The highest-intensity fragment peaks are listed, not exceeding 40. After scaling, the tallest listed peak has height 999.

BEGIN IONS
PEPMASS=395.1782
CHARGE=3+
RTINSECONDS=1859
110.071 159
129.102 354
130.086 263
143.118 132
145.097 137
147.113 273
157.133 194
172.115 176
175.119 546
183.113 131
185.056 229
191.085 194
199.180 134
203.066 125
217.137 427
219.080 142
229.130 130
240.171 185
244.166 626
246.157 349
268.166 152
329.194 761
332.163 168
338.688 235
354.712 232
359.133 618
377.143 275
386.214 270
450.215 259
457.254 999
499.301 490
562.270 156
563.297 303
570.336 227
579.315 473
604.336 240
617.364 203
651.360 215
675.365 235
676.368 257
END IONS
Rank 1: GAM[Oxidation]YHQFADK (tentative)
Neutral mass: 1182.513 Da
Assigned peaks: 110.07 (imm. H), 129.10 (y1-H2O+), 130.09 (y1-NH3+), 147.11 (y1+)

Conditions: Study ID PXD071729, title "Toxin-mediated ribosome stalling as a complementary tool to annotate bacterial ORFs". Material from Mycobacterium tuberculosis H37Rv was analysed. The protease here was trypsin. Instrument: Orbitrap Eclipse.